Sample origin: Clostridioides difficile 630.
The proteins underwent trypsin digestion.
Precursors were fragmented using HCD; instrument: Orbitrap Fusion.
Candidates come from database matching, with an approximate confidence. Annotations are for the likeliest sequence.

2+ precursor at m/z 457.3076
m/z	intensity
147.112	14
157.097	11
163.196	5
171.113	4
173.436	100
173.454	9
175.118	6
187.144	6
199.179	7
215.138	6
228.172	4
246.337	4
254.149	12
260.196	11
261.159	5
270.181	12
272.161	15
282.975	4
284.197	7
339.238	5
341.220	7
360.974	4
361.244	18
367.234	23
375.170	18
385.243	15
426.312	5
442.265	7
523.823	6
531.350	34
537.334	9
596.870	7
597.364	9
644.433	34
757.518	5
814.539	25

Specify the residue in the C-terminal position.
K, lysine.

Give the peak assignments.
m/z 147.112: y1 +K
m/z 260.196: y2 +I
m/z 361.244: y3 +T
m/z 531.350: y5 +GL
m/z 644.433: y6 +L
m/z 757.518: y7 +I
m/z 814.539: y8 +G
m/z 157.097: b2 +VG
m/z 270.181: b3 +I
m/z 254.149: int GLT-H2O
m/z 272.161: int GLT
m/z 284.197: int GIL
m/z 341.220: int GILG
m/z 385.243: int LGLT

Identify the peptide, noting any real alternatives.
VGILGLTIK
Reliability: 99%

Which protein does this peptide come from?
Nucleotide phosphodiesterase (CD630_06890, Q189N2), residues 187 to 195 (shared; other genes: 1).